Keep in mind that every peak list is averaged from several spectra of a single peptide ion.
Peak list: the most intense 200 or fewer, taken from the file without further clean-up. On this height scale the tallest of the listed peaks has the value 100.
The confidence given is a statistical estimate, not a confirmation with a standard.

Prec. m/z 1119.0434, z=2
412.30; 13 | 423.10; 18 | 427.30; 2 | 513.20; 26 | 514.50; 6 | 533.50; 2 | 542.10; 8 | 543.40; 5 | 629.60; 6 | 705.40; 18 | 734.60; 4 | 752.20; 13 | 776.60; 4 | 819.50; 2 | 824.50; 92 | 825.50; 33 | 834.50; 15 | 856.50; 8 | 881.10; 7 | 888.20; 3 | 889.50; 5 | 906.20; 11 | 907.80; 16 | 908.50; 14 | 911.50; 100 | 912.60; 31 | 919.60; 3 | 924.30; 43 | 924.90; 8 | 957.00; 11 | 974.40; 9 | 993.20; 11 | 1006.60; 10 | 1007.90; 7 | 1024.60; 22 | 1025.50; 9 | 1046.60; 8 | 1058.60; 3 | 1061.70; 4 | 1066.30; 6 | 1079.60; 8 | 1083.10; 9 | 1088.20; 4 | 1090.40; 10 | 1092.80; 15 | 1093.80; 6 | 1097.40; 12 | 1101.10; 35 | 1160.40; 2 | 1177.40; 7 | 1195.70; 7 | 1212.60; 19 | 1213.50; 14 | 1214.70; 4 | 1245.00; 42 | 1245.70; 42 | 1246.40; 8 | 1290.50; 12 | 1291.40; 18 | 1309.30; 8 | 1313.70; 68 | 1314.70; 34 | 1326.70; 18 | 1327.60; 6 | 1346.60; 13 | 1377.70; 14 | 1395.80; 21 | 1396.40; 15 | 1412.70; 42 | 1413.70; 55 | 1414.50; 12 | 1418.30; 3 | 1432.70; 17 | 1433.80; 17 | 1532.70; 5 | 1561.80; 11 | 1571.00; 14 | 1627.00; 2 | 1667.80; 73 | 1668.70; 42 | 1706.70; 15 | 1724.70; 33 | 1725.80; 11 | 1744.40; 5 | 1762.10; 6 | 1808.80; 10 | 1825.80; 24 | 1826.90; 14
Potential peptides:
1) C[Carbamidomethyl]DFFPSAVTTSLSPDVTPAPK | secure, 99%
Molecular formula: C100H153N23O33S
Share of listed intensity explained: 62%
Backbone bonds with an ion: 11 of 20
Order not fixed by the main ion series: C1-F3, S6-A7, T10-S11, P14-V16, P18-K21
Labelled peaks:
y9 911.50
y8 824.50
y17 1667.80
y13 1313.70
b13 1413.70
b8 924.30
y14 1412.70
y17 isotope 1668.70
y13 isotope 1314.70
y8 isotope 825.50
b16 1724.70
y9 isotope 912.60
y5 513.20
b17 1825.80
y10 1024.60
y14-NH3 or b13-H2O 1395.80
y12 1212.60
b3 423.10
b12 1326.70
y17++ 834.50
b16-H2O 1706.70
y16 1571.00
b17 isotope 1826.90
y4 412.30
b13 isotope 1414.50
b8-H2O 906.20
b16 isotope 1725.80
y10-H2O 1006.60
a4 542.10
b12 isotope 1327.60

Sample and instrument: Organism of origin: Schizosaccharomyces pombe. Spectra were acquired by CID fragmentation. Fragment masses are of low resolution, good to about 0.5 m/z.